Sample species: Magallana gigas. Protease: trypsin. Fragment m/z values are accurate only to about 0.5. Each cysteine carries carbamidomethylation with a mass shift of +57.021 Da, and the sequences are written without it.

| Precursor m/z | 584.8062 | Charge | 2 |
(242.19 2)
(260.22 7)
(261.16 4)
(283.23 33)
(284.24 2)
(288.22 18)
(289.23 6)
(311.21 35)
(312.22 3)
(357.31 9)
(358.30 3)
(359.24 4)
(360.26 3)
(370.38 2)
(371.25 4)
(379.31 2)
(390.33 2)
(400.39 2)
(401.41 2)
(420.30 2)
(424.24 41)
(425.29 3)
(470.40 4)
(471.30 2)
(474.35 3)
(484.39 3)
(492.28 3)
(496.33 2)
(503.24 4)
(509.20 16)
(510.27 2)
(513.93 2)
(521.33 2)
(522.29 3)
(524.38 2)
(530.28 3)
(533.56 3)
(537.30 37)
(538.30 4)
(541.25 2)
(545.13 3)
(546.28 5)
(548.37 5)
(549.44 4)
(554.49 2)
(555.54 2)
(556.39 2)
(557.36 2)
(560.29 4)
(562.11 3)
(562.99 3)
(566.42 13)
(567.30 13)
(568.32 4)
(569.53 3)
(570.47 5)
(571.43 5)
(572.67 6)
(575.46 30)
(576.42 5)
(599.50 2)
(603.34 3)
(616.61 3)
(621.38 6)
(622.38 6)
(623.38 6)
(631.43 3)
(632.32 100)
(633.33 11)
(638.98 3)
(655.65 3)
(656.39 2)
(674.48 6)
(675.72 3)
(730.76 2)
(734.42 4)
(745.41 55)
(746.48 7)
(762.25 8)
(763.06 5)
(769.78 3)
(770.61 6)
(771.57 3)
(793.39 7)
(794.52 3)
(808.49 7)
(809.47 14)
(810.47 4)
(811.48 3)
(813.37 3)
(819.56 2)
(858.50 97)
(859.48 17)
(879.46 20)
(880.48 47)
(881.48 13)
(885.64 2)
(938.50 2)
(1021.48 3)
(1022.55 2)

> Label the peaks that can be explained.
y3 = 420.30, y5 = 632.32, y6 = 745.41, y7 = 858.50, y8 = 1021.48, b2 = 311.21, b3 = 424.24, b4 = 537.30, a2 = 283.23, prec-H2O(2+) = 575.46, b3+i = 425.29, b4+i = 538.30, y5+i = 633.33, y6+i = 746.48, y7+i = 859.48

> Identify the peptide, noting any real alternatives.
FYLLPDWSK
Certainty: 99%

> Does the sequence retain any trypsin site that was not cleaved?
No missed sites.

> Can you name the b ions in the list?
b2, b3 and b4.

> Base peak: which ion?
The m/z 632.32 peak is y5, meaning the last 5 residues (PDWSK), charge 1+.